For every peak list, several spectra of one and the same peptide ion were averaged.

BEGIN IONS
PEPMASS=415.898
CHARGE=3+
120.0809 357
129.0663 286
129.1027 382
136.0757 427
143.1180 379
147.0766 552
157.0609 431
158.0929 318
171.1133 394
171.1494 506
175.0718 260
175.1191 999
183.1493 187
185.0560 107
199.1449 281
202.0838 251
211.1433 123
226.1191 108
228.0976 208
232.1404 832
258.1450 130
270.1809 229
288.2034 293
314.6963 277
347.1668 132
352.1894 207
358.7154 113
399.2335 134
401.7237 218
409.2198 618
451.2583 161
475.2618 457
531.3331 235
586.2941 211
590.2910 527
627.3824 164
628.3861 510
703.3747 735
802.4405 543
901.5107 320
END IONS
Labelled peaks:
175.1191 y1
232.1404 y2
347.1668 y3
475.2618 y4
590.2910 y5
703.3747 y6
352.1894 y6++
802.4405 y7
401.7237 y7++
901.5107 y8
451.2583 y8++
175.0718 b2
158.0929 y1-NH3
157.0609 b2-H2O
228.0976 b3-H2O
147.0766 a2
143.1180 internal-AV-CO
171.1133 internal-AV
171.1494 internal-VV-CO
199.1449 internal-VV
258.1450 internal-SAV
270.1809 internal-AVV
Best match: SSAVVVLDKDGR (very strong)
Modifications: none
Chemical formula: C52H92N16O19
Cleavages seen: 9 of 11

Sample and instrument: The sample was taken from Escherichia coli. Fragmentation method: HCD.